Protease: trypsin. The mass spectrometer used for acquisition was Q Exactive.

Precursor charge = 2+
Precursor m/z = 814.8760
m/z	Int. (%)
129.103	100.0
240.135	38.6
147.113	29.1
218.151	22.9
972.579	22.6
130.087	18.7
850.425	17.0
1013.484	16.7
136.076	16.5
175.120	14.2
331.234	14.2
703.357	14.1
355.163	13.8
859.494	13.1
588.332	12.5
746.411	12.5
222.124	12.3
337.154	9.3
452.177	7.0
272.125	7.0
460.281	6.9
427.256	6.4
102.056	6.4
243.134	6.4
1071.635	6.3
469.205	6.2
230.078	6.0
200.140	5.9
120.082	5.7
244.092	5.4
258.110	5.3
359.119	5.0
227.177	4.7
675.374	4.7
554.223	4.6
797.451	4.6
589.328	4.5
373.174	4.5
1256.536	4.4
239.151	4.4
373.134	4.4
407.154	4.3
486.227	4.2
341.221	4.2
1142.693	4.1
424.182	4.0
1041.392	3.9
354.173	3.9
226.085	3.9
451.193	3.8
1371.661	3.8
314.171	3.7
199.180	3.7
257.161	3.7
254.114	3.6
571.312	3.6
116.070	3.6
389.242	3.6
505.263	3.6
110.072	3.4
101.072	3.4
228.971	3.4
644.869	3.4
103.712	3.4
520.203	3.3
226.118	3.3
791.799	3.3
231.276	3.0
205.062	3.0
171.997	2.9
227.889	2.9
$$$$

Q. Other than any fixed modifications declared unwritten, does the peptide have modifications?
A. Negative.

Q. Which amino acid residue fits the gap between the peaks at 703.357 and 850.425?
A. The residue mass of phenylalanine (F) is 147.068, which matches the gap of 147.068.

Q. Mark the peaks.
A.
mz,ion
147.113,y1+
218.151,y2+
331.234,y3+
460.281,y4+
588.332,y5+
703.357,y6+
850.425,y7+
1013.484,y8+
373.174,b3+
129.103,y1-H2O+
130.087,y1-NH3+
200.140,y2-H2O+
571.312,y5-NH3+
240.135,b2-H2O+
355.163,b3-H2O+
469.205,b4-H2O+
102.056,a1+
314.171,ELA internal
359.119,DNE internal
373.134,DQE internal
407.154,NEY internal
520.203,FDQE internal
554.223,NEYF internal
101.072,imm(Q)
120.082,imm(F)
136.076,imm(Y)

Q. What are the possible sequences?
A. EKDNEYFDQELAK (prob. 99%)

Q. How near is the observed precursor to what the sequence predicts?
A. That is an error of +0.5 ppm, since the calculated m/z is 814.8756.

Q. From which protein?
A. Aminomethyltransferase (NCU02727, Q7SGC2), residues 204 to 216.

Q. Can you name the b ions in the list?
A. b3.